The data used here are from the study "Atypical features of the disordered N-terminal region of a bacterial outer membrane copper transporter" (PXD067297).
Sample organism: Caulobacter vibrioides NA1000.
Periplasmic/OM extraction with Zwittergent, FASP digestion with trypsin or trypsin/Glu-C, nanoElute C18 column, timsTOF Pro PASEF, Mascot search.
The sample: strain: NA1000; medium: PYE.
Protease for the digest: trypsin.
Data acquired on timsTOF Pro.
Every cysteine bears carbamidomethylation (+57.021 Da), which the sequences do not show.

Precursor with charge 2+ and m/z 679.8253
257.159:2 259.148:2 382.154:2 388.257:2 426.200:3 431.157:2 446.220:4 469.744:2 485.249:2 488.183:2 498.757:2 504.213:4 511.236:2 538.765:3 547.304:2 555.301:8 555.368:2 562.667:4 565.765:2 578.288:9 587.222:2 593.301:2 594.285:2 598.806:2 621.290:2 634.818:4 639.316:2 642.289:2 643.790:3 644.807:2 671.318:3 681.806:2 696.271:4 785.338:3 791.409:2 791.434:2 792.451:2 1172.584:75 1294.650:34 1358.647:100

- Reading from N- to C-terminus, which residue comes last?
  K = lysine.

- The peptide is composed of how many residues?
  11 residues.

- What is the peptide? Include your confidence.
  ADPM[+15.9949]HQFQIQK
Estimated probability: 98%

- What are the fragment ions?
  257.159 (y(2)-H2O+), 382.154 (PM[+15.9949]H internal), 388.257 (y(3)+), 431.157 (b(4)+), 578.288 (y(9)-NH3++), 671.318 (precursor-NH3++), 696.271 (b(6)+), 785.338 (PM[+15.9949]HQFQ internal), 791.434 (y(6)+), 1172.584 (y(9)+), 1358.647 (precursor+)

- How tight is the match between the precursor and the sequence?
  The theoretical value, m/z 679.8297, yields a relative error of -6.5 ppm.